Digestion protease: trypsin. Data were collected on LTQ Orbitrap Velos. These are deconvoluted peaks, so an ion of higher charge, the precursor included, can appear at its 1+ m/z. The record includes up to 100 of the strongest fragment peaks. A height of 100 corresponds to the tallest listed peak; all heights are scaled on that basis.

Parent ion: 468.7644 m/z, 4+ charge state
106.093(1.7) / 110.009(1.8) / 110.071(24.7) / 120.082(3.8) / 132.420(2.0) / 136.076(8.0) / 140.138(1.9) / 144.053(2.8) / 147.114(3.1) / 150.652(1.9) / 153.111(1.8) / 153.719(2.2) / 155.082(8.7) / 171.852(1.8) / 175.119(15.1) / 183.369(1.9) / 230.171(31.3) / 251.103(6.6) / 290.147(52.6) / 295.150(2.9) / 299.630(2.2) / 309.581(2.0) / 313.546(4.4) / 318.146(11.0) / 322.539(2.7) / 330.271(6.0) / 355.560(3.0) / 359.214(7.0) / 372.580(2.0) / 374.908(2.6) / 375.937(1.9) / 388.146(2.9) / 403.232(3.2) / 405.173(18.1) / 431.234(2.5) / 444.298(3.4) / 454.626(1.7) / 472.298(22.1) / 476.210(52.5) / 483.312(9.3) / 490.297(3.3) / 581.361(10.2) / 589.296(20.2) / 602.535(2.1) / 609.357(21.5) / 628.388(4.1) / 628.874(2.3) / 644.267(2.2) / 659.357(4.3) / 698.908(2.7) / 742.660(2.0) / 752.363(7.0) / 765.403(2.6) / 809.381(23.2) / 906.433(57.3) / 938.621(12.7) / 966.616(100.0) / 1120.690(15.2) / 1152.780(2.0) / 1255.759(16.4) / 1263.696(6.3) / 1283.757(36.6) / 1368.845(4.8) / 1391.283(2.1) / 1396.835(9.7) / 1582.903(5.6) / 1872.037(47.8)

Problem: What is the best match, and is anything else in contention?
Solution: (tmt)-EIHK(tmt)PGYLAN(deam)DR
Confidence: 0.99

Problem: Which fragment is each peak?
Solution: 966.616 [b4], 906.433 [y8], 290.147 [y2], 476.210 [y4], 1872.037 [parent], 1283.757 [b7], 230.171 [whole tag], 110.071 [Imm-H], 809.381 [y7], 472.298 [b2], 609.357 [b3], 589.296 [y5], 405.173 [y3], 1255.759 [a7], 1120.690 [b6], 175.119 [y1], 938.621 [a4], 318.146 [int PGY], 581.361 [a3], 1396.835 [b8], 155.082 [int PG], 136.076 [Imm-Y], 752.363 [y6], 359.214 [b1], 1263.696 [y9], 1582.903 [b10], 1368.845 [a8], 444.298 [a2], 388.146 [y3-17], 295.150 [y5^2]

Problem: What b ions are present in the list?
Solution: b1, b2, b3, b4, b6, b7, b8 and b10.

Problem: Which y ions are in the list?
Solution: y1, y2, y3, y4, y5, y6, y7, y8 and y9.

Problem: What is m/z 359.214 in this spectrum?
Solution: m/z 359.214 is due to b1, that is, the first residue (E), charge 1+.

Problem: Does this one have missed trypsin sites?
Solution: None present.